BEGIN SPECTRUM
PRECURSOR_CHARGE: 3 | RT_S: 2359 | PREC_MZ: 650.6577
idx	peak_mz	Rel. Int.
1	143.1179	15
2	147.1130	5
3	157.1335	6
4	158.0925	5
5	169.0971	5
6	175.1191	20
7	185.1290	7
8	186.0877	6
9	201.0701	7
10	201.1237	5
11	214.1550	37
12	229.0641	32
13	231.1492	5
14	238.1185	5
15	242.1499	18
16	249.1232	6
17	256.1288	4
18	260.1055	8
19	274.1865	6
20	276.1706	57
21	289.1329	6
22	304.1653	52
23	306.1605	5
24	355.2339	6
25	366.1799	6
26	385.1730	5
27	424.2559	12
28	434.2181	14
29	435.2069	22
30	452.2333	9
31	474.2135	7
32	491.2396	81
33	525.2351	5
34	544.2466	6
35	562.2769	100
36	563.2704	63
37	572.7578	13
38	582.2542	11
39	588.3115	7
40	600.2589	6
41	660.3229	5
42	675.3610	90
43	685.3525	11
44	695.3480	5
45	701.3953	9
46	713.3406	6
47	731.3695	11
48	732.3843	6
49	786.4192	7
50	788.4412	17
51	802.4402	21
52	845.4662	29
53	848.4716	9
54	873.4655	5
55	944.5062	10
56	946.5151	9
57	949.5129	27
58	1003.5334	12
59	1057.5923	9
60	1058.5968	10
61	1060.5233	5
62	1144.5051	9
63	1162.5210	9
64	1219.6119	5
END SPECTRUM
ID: [+57.0215]-VFMQPASEGTGIIAGGAMR
Confidence in the match: 75%
Fragment annotation:
ion	m/z
internal IA-CO	157.13
y1-NH3	158.09
internal PA	169.10
y1	175.12
internal IA	185.13
internal AGG	186.09
internal PAS-H2O	238.12
internal IAG	242.15
internal PAS	256.13
internal MQ	260.11
a2	276.17
y2-NH3	289.13
b2	304.17
y2	306.16
internal GIIA	355.23
internal PASE	385.17
y4	434.22
b3	435.21
y5-NH3	474.21
y5	491.24
y6	562.28
b4	563.27
b5	660.32
y7	675.36
y15-H2O 2+	685.35
b6-H2O	713.34
y8	788.44
y9	845.47
y10	946.52
y11	1003.53
b11-H2O	1144.51
b11	1162.52
y13	1219.61

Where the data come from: Experimental condition: method: data-dependent acquisition. Digestion of the proteins employed trypsin. MS/MS fragmentation: HCD.